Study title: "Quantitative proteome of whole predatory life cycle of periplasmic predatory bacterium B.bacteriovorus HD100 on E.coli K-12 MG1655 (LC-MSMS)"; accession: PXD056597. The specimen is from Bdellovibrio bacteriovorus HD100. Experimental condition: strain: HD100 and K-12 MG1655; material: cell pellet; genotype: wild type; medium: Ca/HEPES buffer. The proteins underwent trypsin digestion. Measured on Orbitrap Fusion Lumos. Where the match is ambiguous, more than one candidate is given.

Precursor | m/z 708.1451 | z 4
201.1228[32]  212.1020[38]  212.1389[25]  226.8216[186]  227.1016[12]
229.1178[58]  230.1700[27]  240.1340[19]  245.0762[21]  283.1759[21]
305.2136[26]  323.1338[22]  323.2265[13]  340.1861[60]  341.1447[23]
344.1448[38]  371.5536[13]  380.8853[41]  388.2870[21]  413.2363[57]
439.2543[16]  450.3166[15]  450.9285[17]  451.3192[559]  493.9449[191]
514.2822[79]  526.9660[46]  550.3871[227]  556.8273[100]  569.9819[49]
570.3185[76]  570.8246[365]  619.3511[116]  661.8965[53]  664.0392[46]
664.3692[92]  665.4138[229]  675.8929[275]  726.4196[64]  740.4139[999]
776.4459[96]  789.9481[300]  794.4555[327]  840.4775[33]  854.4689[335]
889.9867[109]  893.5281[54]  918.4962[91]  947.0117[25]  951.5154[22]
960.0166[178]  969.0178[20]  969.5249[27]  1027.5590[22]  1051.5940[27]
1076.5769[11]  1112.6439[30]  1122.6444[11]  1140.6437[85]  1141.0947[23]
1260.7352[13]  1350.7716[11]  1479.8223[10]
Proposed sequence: (tmtpro)-VREHSNLPIEVEAGTVEDVK(tmtpro), probability 0.99
Mods: a TMTpro tag on the N-terminus and a TMTpro tag on K20
Formula: C111[13C]14H207N29[15N]4O40
Calculated monoisotopic mass: 2828.5529 Da
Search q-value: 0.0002
Observed mass: 2828.551 Da
Order not fixed by the main ion series: V1-N6
Assignments: 451.3192 is y1, 550.3871 is y2, 665.4138 is y3, 794.4555 is y4, 893.5281 is y5, 1051.5940 is y7, 1027.5590 is b6, 514.2822 is b6++, 1140.6437 is b7, 570.8246 is b7++, 380.8853 is b7+++, 619.3511 is b8++, 413.2363 is b8+++, 1350.7716 is b9, 675.8929 is b9++, 450.9285 is b9+++, 1479.8223 is b10, 740.4139 is b10++, 493.9449 is b10+++, 789.9481 is b11++, 526.9660 is b11+++, 854.4689 is b12++, 569.9819 is b12+++, 889.9867 is b13++, 918.4962 is b14++, 969.0178 is b15++, 776.4459 is y4-H2O, 960.0166 is b15-H2O++, 1112.6439 is a7, 201.1228 is int TV, 229.1178 is int EV, 245.0762 is int ED, 340.1861 is int PIE, 344.1448 is int VED, 439.2543 is int PIEV, 305.2136 is cleaved tag, 570.3185 is b12+++ iso1, 969.5249 is b15++ iso1